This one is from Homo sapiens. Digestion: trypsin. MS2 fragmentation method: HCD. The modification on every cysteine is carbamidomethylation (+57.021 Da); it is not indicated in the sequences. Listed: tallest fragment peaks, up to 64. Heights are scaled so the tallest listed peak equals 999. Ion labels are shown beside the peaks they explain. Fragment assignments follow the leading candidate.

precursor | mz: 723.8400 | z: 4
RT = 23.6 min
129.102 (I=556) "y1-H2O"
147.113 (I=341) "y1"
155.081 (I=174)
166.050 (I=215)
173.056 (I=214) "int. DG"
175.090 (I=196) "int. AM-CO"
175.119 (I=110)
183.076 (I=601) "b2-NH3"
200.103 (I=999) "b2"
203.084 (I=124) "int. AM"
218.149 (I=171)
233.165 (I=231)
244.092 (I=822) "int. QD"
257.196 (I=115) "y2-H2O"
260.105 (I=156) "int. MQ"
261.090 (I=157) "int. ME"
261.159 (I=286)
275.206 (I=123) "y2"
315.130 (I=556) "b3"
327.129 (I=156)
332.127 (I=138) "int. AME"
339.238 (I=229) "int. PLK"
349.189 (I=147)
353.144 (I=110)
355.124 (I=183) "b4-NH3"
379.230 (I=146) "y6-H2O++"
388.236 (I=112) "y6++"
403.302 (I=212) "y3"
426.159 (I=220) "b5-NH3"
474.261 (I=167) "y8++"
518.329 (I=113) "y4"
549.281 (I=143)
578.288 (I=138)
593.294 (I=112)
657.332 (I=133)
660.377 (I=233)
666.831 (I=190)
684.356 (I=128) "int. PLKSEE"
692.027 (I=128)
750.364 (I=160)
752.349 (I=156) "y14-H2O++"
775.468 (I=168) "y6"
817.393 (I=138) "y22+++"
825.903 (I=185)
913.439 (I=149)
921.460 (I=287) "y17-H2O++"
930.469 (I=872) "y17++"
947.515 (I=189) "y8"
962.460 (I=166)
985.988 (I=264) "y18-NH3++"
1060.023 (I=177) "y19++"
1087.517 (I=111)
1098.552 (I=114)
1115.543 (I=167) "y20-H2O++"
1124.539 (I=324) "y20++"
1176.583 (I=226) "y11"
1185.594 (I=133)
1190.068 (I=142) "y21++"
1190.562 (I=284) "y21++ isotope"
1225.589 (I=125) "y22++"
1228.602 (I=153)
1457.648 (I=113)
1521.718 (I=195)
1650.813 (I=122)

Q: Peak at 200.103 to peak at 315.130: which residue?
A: For a gap of 115.027, the match is aspartate (D), with residue mass 115.027.

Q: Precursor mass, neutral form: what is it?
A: 2891.331 Da [(m/z − 1.00728) × 4].

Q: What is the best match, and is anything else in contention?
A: AQDGAAMEMQPLKSEEGGDGDEKDKKK, probability 0.99

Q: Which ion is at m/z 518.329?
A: m/z 518.329 = y4; the last 4 residues (DKKK), charge 1+.

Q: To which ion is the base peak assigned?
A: m/z 200.103 represents b2, namely the first 2 residues (AQ), charge 1+.

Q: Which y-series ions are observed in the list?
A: y1, y2, y3, y4, y6, y8, y11, y17, y19, y20, y21 and y22.

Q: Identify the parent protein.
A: Plasma membrane calcium-transporting ATPase 1 (ATP2B1, P20020), residues 325 to 351.